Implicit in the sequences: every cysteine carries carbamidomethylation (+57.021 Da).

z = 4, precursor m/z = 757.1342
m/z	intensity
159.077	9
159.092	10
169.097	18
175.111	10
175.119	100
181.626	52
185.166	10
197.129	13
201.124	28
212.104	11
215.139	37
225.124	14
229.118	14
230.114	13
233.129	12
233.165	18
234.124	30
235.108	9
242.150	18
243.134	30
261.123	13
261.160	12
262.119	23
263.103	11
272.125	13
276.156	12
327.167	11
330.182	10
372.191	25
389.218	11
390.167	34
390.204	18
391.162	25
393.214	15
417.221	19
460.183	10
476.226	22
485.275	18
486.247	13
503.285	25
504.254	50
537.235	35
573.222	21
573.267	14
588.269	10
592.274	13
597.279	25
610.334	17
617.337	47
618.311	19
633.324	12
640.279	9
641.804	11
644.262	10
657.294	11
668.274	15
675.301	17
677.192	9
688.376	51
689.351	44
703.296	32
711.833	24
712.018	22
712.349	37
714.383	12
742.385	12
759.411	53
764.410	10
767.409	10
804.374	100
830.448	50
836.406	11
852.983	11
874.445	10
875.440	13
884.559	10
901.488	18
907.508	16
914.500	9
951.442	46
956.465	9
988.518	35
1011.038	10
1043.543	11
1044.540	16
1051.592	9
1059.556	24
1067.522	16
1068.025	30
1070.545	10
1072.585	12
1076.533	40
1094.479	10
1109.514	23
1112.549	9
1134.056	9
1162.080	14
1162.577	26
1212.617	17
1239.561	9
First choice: ELFLQTAAPAIEKDFIEGTFDADNLEK (0.90)
Modified residues: none | Chemical formula: C137H209N31O46 | Calculated monoisotopic mass: 3024.4968 Da | Cleavages seen: 11 of 26 | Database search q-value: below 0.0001 | Taxon: Cricetulus griseus | Precursor neutral mass: 3024.508 Da
Matched peaks:
276.156,y2
618.311,y5
689.351,y6
804.374,y7
951.442,y8
476.226,y8++
1109.514,y10
1076.533,y19++
243.134,b2
390.204,b3
503.285,b4
764.410,b14++
1067.522,y19-H2O++
1068.025,y19-NH3++
225.124,b2-H2O
372.191,b3-H2O
485.275,b4-H2O
714.383,b6-H2O
215.139,a2
389.218,FLQ internal
Probable co-eluting peptide: NFESLSEAFSVASAAAALSQNR, charge 3, m/z 757.37; its peaks: y1 175.119, b2 262.119, b3 391.162, y3 417.221, y4 504.254, y5 617.337, y6 688.376, y7 759.411, y8 830.448, y9 901.488, y10 988.518, y11 1059.556

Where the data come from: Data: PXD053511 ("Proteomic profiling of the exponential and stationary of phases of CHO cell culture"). Material from Cricetulus griseus was analysed. A non-antibody-producing CHO-K1GS cell line was grown in shake flasks to compare the proteome of exponential and stationary growth phases. Cells were harvested at 96 h (exponential, n = 4 flasks) and at 168 h (stationary, n = 4 flasks) after seeding. Sample conditions: strain: CHO-K1GS (non-antibody producing); material: cell pellet; medium: CD FortiCHO with 4 mM L-glutamine; treatment: cycloheximide before harvest; dose: 100 µg/ml for 5 min; time: 96 h (exponential phase). The digest was prepared with trypsin. The fragmentation method was HCD, and the measurements were made on Orbitrap Eclipse.